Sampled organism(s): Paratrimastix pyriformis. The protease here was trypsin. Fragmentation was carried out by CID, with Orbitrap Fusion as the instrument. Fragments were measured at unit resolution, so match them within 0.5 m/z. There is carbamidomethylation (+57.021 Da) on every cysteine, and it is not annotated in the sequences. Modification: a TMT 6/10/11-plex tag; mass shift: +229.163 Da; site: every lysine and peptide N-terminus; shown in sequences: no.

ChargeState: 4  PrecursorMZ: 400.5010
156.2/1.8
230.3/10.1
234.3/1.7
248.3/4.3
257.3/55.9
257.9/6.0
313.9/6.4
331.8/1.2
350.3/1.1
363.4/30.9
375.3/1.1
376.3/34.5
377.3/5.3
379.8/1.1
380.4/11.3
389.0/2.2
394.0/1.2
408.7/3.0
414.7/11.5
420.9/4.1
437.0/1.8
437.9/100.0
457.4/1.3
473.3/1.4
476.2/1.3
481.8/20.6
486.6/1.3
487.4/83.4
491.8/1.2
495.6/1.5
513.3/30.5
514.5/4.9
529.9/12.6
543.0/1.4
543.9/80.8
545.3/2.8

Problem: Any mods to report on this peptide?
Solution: Modifications to report: none.

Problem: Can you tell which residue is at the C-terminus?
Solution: K (lysine).

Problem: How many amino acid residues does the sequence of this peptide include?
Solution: 8 residues.

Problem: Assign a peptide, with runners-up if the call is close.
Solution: KGDDVIHK
P(correct): 99%

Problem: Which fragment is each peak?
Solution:
- y_2^2, 257.3
- y_4^2, 363.4
- y_1, 376.3
- y_1 13C, 377.3
- b_3^2, 380.4
- y_5^2, 420.9
- b_4^2, 437.9
- b_5^2, 487.4
- y_2, 513.3
- y_2 13C, 514.5
- b_6^2, 543.9

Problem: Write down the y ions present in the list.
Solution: y1, y2, y4 and y5.

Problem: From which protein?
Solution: DnaJ subfamily A member 2 (PAPYR_431, A0ABQ8UVP4), residues 120 to 127.

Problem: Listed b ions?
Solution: b3, b4, b5 and b6.